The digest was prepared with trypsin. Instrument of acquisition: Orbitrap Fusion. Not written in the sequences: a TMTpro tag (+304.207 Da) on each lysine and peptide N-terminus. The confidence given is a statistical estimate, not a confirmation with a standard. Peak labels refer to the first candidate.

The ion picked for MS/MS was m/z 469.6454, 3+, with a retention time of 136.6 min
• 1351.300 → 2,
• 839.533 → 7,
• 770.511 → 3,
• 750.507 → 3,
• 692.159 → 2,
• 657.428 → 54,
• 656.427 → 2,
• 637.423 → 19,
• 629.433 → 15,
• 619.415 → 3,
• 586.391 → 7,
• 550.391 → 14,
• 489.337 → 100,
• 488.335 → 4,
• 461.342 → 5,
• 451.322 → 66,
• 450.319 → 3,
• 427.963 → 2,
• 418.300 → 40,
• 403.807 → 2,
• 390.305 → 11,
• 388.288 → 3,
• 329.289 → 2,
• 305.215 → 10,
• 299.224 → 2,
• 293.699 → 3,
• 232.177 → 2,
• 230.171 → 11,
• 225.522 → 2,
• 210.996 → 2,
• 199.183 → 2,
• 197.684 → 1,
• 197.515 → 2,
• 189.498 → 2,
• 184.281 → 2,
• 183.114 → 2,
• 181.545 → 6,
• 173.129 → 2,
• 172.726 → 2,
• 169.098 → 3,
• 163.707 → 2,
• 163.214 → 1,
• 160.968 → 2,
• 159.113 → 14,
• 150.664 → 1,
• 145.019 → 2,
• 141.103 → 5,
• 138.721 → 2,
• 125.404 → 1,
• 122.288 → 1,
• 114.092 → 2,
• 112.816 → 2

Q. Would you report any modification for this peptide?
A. Modifications to report: none.

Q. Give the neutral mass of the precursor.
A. Take the m/z, subtract 1.00728, multiply what remains by 3, and you get 1405.914 Da.

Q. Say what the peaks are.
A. 451.322 y1, 550.391 y2, 637.423 y3, 750.507 y4, 418.300 b1, 489.337 b2, 586.391 b3, 657.428 b4, 770.511 b5, 619.415 y3-H2O, 839.533 b6-H2O, 390.305 a1, 461.342 a2, 629.433 a4, 141.103 int AP-CO, 169.098 int AP, 305.215 whole tag

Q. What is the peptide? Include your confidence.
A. LAPALSVK (0.99)

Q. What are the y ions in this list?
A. y1, y2, y3 and y4.

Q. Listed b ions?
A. b1, b2, b3, b4 and b5.

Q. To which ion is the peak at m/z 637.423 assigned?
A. m/z 637.423 is y3: the last 3 residues (SVK), charge 1+.